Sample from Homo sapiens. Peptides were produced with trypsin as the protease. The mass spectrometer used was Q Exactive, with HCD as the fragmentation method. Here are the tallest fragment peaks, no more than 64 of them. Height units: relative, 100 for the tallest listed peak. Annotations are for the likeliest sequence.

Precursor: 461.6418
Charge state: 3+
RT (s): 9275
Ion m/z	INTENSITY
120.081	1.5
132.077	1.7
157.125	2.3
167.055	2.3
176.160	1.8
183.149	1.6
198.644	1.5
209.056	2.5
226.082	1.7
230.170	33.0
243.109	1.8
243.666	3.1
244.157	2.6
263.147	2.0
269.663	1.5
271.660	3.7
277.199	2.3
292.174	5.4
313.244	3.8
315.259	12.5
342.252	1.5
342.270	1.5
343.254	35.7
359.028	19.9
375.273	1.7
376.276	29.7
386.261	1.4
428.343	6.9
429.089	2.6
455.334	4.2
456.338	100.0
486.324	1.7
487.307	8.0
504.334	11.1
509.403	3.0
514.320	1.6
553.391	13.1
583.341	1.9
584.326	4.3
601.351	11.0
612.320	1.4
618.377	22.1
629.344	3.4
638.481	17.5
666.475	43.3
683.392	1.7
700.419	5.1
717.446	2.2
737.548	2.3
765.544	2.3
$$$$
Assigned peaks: 376.276 = y1, 504.334 = y2, 618.377 = y3, 717.446 = y4, 343.254 = b1, 456.338 = b2, 553.391 = b3, 666.475 = b4, 765.544 = b5, 486.324 = y2-H2O, 487.307 = y2-NH3, 244.157 = y2-NH3^2+, 601.351 = y3-NH3, 700.419 = y4-NH3, 315.259 = a1, 428.343 = a2, 638.481 = a4, 737.548 = a5, 243.109 = internal NQ, 230.170 = whole tag
Assignment: [+229.1629]-LLPLVNQK[+229.1629]
Probability: 0.99
Theoretical neutral mass: 1381.9063 Da
Error: -1.9 ppm
Backbone bonds with an ion: 7 of 7
Organism: Homo sapiens
Residues whose order the peaks leave open: none